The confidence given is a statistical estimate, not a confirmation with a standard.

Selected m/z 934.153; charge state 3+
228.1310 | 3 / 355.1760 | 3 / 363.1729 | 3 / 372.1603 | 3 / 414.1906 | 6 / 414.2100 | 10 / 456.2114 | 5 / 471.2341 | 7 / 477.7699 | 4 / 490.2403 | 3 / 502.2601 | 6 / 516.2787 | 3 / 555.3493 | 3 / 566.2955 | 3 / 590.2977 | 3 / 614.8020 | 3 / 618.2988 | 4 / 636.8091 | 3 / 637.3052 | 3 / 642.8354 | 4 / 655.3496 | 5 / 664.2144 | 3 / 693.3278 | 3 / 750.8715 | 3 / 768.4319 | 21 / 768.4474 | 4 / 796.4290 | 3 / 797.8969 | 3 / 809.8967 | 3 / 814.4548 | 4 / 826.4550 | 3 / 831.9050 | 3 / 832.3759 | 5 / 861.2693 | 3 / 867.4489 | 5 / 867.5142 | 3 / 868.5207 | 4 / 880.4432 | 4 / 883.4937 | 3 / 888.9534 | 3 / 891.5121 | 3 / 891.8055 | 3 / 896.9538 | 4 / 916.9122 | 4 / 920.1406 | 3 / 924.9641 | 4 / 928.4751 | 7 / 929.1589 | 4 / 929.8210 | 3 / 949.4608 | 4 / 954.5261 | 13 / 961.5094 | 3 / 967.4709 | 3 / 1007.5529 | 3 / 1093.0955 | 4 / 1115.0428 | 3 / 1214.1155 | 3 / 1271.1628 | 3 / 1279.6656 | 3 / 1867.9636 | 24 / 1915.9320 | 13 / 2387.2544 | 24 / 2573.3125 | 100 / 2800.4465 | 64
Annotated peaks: 655.3496 y6, 768.4319 y7, 867.5142 y8, 954.5261 y9, 477.7699 y9++, 891.5121 y17++, 2387.2544 y23, 2573.3125 y24, 228.1310 b2, 414.2100 b3, 471.2341 b4, 618.2988 b5, 636.8091 b11++, 831.9050 b15++, 967.4709 b18++, 566.2955 y5-H2O, 1007.5529 y10-H2O, 1915.9320 b18-H2O, 928.4751 parent-NH3+++, 2800.4465 parent, 490.2403 internal VWGF, 637.3052 b11++ 13C
Call: (cam)-AVWGFNGTERPGAVYLASVLATHAQK - 40%

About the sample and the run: Protease used: trypsin.